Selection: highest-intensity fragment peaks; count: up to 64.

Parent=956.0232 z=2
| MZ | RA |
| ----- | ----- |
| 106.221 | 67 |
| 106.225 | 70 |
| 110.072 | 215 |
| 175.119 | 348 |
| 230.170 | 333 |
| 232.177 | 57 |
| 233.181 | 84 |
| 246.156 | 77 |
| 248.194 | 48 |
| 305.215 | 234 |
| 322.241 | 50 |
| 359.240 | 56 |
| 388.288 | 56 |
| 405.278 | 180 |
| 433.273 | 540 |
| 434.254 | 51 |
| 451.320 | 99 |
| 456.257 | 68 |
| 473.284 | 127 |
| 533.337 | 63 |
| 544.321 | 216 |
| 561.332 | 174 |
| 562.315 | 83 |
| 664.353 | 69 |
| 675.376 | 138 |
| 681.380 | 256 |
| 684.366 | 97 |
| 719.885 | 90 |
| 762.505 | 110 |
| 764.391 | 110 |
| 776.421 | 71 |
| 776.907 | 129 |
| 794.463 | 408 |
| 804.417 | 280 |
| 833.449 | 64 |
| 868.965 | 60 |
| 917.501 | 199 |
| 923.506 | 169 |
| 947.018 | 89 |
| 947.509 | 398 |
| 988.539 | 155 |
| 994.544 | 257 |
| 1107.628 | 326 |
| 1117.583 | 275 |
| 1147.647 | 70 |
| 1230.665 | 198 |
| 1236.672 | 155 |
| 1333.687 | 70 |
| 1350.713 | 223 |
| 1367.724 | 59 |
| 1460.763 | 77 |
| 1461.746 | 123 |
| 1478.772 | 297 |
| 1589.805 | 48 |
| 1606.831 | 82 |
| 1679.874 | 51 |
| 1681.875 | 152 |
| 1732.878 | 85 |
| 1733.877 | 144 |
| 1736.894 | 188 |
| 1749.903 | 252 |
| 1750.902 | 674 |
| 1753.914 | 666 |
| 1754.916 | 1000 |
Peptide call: [TMTpro]-QQNELAELHANLAR
Assignment confidence: secure
Chemical formula: C75[13C]7H136N24[15N]2O26
Monoisotopic mass: 1910.0295 Da
Precursor mass error: +1.2 ppm
Matched intensity: 60%
From protein: Nuclear mitotic apparatus protein 1 (NUMA1, Q14980)
Organism: Homo sapiens
Stretches of unproven order: none
Fragment matches: y1 at 175.119, y2 at 246.156, y3 at 359.240, y4 at 473.284, y5 at 544.321, y6 at 681.380, y7 at 794.463, y8 at 923.506, y9 at 994.544, y10 at 1107.628, y11 at 1236.672, y12 at 1350.713, y13 at 1478.772, b1 at 433.273, b2 at 561.332, b3 at 675.376, b4 at 804.417, b5 at 917.501, b6 at 988.539, b7 at 1117.583, b8 at 1230.665, b9 at 1367.724, b9++ at 684.366, b10++ at 719.885, b11++ at 776.907, b12++ at 833.449, b13++ at 868.965, y4-NH3 at 456.257, y6-NH3 at 664.353, y12-NH3 at 1333.687, y13-H2O at 1460.763, y13-NH3 at 1461.746, a1 at 405.278, a2 at 533.337, a4 at 776.421, p-H2O++ at 947.018, p-NH3++ at 947.509, imm(H) at 110.072, cleaved tag at 305.215

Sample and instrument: Host proteins cross-linked to influenza A haemagglutinin were knocked down by siRNA in A549 cells, and the effect on the host proteome and on haemagglutinin glycosylation after infection was measured. Full proteome and glycopeptide-enriched samples were TMT-labelled, pooled and pre-fractionated before LC-MS/MS; these runs are full-proteome fractions of one TMT set. Experimental condition: organism: Homo sapiens; influenza A virus; strain: A549; material: cells; fraction: F14. The peptides result from digestion with trypsin. MS2 fragmentation method: HCD.